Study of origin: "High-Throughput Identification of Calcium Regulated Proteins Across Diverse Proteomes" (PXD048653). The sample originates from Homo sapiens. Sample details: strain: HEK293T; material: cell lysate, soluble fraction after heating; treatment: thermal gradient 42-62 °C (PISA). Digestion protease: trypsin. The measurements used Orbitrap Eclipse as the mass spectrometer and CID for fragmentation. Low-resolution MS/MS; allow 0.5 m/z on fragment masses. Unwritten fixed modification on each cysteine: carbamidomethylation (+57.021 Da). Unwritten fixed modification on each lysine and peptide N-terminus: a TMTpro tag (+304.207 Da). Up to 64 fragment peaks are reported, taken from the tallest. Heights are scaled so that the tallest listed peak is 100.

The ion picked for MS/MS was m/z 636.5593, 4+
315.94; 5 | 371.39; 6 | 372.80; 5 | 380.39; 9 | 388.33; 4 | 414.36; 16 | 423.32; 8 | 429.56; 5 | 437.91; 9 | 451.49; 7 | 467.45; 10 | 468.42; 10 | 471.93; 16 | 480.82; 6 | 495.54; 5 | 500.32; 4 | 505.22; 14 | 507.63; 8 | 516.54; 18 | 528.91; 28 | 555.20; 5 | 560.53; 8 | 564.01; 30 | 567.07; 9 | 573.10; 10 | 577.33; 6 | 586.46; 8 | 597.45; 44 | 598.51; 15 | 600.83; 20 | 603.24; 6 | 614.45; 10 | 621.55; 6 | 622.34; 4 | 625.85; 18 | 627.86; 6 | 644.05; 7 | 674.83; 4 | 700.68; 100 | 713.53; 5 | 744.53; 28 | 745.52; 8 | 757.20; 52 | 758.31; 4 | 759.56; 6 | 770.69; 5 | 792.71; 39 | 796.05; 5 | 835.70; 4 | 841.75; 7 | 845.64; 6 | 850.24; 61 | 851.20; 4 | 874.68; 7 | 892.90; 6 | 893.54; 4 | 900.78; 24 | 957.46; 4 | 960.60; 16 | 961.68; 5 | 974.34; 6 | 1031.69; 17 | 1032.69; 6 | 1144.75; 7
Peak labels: y_3 = 388.33, y_5^2 = 315.94, y_6 = 759.56, y_6^2 = 380.39, y_7 = 874.68, y_7^2 = 437.91, y_9^2 = 564.01, y_11^2 = 700.68, y_11^3 = 467.45, y_12^2 = 757.20, y_12^3 = 505.22, y_13^2 = 792.71, y_13^3 = 528.91, y_14^2 = 850.24, y_14^3 = 567.07, y_15^2 = 900.78, y_15^3 = 600.83, b_2 = 597.45, b_3 = 744.53, b_4 = 845.64, b_5 = 960.60, b_6 = 1031.69, b_6^2 = 516.54, b_7 = 1144.75, b_7^2 = 573.10, b_11^2 = 835.70, b_13^2 = 957.46, b_2 iso1 = 598.51, b_3 iso1 = 745.52, b_5 iso1 = 961.68, b_6 iso1 = 1032.69
First choice: YEFTDALLCHDDELEGRR (almost certain)
PTMs: only the fixed ones | Monoisotopic mass: 2542.2083 Da | Share of listed intensity explained: 73% | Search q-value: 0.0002 | From protein: Prolyl 3-hydroxylase OGFOD1 (OGFOD1, Q8N543) | Residues: 146-163